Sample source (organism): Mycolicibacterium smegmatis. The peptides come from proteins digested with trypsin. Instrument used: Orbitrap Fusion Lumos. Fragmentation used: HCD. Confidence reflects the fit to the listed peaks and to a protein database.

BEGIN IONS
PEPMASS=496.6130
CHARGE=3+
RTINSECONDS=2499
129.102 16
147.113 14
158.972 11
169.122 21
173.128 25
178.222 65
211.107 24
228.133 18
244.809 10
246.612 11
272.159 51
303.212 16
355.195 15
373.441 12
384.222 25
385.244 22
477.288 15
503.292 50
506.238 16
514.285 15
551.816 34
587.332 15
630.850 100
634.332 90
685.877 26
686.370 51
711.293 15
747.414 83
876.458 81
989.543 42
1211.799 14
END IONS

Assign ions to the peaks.
147.113  y1
303.212  y2
503.292  y4
634.332  y5
747.414  y6
876.458  y7
989.543  y8
551.816  y9^2
587.332  y10^2
630.850  y11^2
228.133  b2
129.102  y1-H2O
685.877  y12-H2O^2
686.370  y12-NH3^2
211.107  b2-NH3
272.159  int. SAL
385.244  int. SALL

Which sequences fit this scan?
  VQSALLEIMAERK, confident, 99%

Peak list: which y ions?
y1, y2, y4, y5, y6, y7, y8, y9, y10 and y11.

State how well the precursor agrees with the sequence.
The error is -0.4 ppm, given a calculated m/z of 496.6132.

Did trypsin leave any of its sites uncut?
The number of missed sites is 1: after R12.

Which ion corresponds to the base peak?
That peak, m/z 630.850, is y11^2: the last 11 residues (SALLEIMAERK), charge 2+.